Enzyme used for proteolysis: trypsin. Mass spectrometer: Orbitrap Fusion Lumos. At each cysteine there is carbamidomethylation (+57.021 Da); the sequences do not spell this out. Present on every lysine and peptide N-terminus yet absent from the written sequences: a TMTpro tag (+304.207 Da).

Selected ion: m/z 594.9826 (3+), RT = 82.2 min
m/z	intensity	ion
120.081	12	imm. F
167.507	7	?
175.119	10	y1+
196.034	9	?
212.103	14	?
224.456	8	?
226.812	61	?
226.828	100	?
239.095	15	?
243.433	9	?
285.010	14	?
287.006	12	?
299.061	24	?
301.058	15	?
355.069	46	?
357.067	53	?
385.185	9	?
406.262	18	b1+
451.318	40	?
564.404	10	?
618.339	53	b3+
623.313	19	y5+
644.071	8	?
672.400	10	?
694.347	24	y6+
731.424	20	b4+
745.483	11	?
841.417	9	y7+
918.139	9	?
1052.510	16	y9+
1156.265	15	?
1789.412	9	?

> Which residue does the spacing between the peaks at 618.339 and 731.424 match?
The difference is 113.085, which corresponds to leucine or isoleucine (L/I), residue mass 113.084.

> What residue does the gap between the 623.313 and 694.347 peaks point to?
Observed 71.034, residue mass 71.037, matched to alanine (A).

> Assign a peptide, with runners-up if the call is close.
* TPDLPNFAETFAR [99%]